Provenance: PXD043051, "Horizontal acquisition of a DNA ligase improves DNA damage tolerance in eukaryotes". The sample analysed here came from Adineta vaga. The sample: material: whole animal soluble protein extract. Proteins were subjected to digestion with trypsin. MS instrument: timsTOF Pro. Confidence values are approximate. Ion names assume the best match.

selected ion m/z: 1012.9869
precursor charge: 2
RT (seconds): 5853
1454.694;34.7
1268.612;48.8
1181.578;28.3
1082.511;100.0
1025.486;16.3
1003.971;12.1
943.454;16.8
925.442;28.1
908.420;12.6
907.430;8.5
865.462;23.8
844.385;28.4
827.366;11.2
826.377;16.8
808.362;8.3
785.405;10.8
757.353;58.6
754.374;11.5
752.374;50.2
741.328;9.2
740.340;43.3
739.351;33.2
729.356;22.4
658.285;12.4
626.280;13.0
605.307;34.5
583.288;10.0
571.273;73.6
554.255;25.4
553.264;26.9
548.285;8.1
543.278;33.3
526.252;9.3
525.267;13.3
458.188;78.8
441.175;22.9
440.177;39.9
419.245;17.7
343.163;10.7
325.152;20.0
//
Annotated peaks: 419.25 = y3 +MIR, 548.29 = y4 +E, 605.31 = y5 +G, 752.37 = y6 +F, 865.46 = y7 +I, 1025.49 = y8 +C(cam), 1082.51 = y9 +G, 1181.58 = y10 +V, 1268.61 = y11 +S, 1454.69 = y12 +W, 343.16 = b3 +ENV, 458.19 = b4 +D, 571.27 = b5 +I, 757.35 = b6 +W, 844.39 = b7 +S, 943.45 = b8 +V, 325.15 = b3-H2O, 440.18 = b4-H2O, 553.26 = b5-H2O, 826.38 = b7-H2O, 827.37 = b7-NH3, 925.44 = b8-H2O, 543.28 = a5, 729.36 = a6, 1003.97 = precursor-H2O^2
Proposed sequence: ENVDIWSVGC(cam)IFGEMIR (99%)
Modifications: carbamidomethylation on C10; Chemical formula: C89H137N23O27S2; Error: +4.8 ppm; Intensity explained: 77%; Cleavages seen: 12 of 16; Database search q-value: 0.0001; Observed mass: 2023.959 Da